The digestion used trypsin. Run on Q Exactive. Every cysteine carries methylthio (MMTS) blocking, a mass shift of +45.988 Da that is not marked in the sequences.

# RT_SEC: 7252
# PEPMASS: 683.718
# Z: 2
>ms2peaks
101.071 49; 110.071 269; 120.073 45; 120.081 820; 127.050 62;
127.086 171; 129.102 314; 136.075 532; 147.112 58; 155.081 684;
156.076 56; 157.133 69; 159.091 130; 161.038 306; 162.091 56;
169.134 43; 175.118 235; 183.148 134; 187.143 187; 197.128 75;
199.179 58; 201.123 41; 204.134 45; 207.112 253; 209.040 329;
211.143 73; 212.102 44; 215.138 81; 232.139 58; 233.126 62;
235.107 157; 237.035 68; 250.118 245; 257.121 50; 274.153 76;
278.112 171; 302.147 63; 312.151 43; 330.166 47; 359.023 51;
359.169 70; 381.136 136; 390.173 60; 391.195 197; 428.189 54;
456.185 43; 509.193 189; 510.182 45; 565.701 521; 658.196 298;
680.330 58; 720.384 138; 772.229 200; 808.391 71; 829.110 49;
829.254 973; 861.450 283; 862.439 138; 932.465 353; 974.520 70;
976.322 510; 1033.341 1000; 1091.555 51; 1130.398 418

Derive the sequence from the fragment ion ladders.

Precursor neutral mass is 1365.421 Da (m/z 683.718, charge state 2+).

y ladder as read from the C-terminus, with water plus a proton (19.018) as the base:
y1 175.118: +156.100 = R
y2 232.139: +57.021 = G
y3 381.136: +148.997 = C(+45.99)
y4 509.193: +128.057 = Q
y5 658.196: +149.003 = C(+45.99)
y6 772.229: +114.033 = N
y7 829.254: +57.025 = G
y8 976.322: +147.068 = F
y9 1033.341: +57.019 = G
y10 1130.398: +97.057 = P
Going from the last y ion to the whole peptide (MH+): 236.03 = possibly C(+45.99) + S

From these steps alone: <gap 236.03>PGFGNCQCGR.

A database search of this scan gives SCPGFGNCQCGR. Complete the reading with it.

236.03 = SC[Methylthio] (calculated 236.029)
The peptide's calculated mass is 1365.421 Da.

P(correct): 99%
Interpreted peaks:
175.118 → y1
232.139 → y2
381.136 → y3
509.193 → y4
658.196 → y5
772.229 → y6
829.254 → y7
976.322 → y8
1033.341 → y9
1130.398 → y10
565.701 → y10++
237.035 → b2
209.040 → a2
127.086 → int(PG-CO)
155.081 → int(PG)
302.147 → int(PGF)
359.169 → int(PGFG)
101.071 → immonium Q
120.081 → immonium F